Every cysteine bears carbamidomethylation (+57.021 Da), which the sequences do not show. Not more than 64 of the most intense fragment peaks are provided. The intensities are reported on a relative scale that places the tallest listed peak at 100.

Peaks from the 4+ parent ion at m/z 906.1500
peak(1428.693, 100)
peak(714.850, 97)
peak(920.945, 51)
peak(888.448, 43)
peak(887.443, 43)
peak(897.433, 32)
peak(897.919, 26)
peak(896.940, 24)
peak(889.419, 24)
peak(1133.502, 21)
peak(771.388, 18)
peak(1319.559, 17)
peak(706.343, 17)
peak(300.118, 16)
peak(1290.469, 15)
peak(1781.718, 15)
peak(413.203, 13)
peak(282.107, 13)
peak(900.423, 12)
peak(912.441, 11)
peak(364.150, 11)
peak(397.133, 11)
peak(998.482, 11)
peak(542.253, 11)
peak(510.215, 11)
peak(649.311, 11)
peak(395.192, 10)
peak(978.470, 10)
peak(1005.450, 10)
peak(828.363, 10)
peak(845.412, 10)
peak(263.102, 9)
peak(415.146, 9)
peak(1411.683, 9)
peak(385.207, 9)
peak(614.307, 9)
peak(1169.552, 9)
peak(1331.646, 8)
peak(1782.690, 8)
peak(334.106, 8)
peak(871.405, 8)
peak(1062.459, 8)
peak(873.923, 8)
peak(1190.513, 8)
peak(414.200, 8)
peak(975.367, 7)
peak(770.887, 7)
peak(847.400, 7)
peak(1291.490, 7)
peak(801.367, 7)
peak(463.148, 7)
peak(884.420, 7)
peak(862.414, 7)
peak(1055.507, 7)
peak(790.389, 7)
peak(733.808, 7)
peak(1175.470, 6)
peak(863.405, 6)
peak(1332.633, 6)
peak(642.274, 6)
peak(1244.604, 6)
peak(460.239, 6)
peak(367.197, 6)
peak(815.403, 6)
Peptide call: DFTKPQQCGAGEM[Oxidation]AEDPDSIPSTQQPHAAHNQL [90%]
Mods: oxidation on M13
Elemental formula: C150H229N45O56S2
Theoretical neutral mass: 3620.5896 Da
Explained intensity: 68%
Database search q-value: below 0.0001
Observed mass: 3620.571 Da
Labelled peaks:
1428.693: y13
714.850: y13²⁺
920.945: y17²⁺
888.448: y8 13C
887.443: y8
1133.502: b10
771.388: y14²⁺
1319.559: b12
706.343: y13-NH3²⁺
300.118: internal-PDS
1781.718: b16
413.203: internal-PDSI
282.107: internal-PDS-H2O
912.441: y17-NH3²⁺
364.150: b3
998.482: y9-NH3
542.253: internal-PSTQQ
978.470: y18²⁺
1005.450: b8
845.412: b7
263.102: b2
415.146: internal-DPDS
1411.683: y13-NH3
385.207: internal-SIPS
614.307: y17³⁺
1331.646: y12
334.106: internal-GEM[Oxidation]
1062.459: b9
1190.513: b11
414.200: b7-H2O²⁺
463.148: internal-M[Oxidation]AED
790.389: y7
733.808: b13²⁺
863.405: y16-H2O²⁺
1244.604: y11

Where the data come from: Sample: Mus musculus. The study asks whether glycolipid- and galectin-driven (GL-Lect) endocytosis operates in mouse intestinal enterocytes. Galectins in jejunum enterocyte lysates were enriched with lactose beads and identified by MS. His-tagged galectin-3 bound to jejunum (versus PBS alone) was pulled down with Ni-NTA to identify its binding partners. Sample details: strain: C57BL/6; material: jejunum enterocytes. For digestion, trypsin was used. How were the ions fragmented? By HCD.